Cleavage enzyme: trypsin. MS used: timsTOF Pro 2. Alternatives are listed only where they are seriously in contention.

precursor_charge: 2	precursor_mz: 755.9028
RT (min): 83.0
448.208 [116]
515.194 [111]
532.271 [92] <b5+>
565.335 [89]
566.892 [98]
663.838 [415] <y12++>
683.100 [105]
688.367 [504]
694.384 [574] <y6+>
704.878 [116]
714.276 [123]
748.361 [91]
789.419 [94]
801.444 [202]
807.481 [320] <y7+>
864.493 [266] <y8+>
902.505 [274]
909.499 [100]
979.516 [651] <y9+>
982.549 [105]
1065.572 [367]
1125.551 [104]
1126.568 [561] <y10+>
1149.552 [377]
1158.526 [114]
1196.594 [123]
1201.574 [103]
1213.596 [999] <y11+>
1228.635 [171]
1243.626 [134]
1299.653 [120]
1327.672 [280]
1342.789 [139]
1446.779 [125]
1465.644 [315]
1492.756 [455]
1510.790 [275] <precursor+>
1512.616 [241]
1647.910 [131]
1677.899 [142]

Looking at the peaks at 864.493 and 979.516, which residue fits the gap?
The interval measures 115.023 and matches asparagine (N) with deamidation, residue mass 115.027.

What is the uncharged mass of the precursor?
Taking the proton mass 1.00728 off the m/z and then multiplying by 2 gives 1509.791 Da.

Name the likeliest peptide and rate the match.
AILSM[Oxidation]N[Deamidated]GLSYGVIR (confident, 99%)

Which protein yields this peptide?
Disco-interacting protein 2 homolog B (DIP2B, Q9P265), residues 695 to 708.